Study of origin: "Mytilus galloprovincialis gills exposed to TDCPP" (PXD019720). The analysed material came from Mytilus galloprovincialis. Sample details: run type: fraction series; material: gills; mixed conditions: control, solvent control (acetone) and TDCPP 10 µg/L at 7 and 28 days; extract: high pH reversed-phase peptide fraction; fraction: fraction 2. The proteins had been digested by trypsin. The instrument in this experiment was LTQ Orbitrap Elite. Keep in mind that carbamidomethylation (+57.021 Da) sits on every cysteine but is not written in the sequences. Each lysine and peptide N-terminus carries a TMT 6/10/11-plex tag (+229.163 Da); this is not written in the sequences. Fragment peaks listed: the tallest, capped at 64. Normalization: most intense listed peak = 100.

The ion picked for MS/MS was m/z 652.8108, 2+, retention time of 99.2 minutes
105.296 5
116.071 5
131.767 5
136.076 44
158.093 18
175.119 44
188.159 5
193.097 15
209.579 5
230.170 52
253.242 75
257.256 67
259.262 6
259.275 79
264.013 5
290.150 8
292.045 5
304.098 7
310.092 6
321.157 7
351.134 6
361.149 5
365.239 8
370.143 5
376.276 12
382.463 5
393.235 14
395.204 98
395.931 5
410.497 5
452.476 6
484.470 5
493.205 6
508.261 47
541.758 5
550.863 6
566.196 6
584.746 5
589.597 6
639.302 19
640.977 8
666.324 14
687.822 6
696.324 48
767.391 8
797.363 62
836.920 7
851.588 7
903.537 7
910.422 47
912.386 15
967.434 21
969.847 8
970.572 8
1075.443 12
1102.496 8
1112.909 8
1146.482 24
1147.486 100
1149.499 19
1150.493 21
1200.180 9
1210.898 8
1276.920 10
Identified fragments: 175.119 is y1 +R | 395.204 is y3 +GY | 666.324 is y6 +GVD | 797.363 is y7 +M | 912.386 is y8 +D | 393.235 is b1 +Y | 508.261 is b2 +D | 639.302 is b3 +M | 696.324 is b4 +G | 910.422 is b6 +VD | 967.434 is b7 +G | 158.093 is y1-NH3 | 321.157 is y2-NH3 | 493.205 is y4-NH3 | 365.239 is a1 | 304.098 is int DMG | 136.076 is imm(Y) | 230.170 is tag ion
Peptide: YDMGVDGYR
Confidence in the match: 0.99
Modified residues: only the fixed ones | Elemental formula: C54[13C]4H86N13[15N]O18S | Calculated monoisotopic mass: 1303.6070 Da | Precursor mass error: +0.1 ppm | Backbone bonds with an ion: 7 of 8 | Observed mass: 1303.607 Da